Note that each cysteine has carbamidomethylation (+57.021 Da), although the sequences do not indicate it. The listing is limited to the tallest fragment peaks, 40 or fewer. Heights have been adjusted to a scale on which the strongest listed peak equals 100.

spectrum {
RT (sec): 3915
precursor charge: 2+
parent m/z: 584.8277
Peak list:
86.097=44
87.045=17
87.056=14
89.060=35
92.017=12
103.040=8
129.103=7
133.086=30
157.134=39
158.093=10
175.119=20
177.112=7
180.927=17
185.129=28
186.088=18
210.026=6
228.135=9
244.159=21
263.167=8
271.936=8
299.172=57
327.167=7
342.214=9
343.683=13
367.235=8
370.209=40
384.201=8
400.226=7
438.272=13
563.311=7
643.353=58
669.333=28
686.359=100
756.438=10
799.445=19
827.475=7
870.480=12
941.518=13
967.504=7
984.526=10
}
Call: ALNALPK[+43.0058]NER (prob. 90%)
Modified residues: carbamylation on K7
Molecular formula: C49H85N17O16
Precursor mass error: +4.1 ppm
Share of listed intensity explained: 61%
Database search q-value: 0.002
From protein: YCII-related domain-containing protein (NITINOP_1533, A0A0S4KPZ8)
Species: Candidatus Nitrospira
Neutral mass: 1167.641 Da
Marked peaks:
- 175.119: y1
- 686.359: y5
- 343.683: y5(2+)
- 799.445: y6
- 400.226: y6(2+)
- 870.480: y7
- 984.526: y8
- 185.129: b2
- 299.172: b3
- 370.209: b4
- 158.093: y1-NH3
- 669.333: y5-NH3
- 967.504: y8-NH3
- 157.134: a2
- 342.214: a4
- 186.088: NA internal
- 228.135: LN internal
- 86.097: immonium L/I
- 87.056: immonium N

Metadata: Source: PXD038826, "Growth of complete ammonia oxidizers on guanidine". Species of origin: Candidatus Nitrospira inopinata. Digested with trypsin. Instrument and fragmentation method: Q Exactive HF, HCD.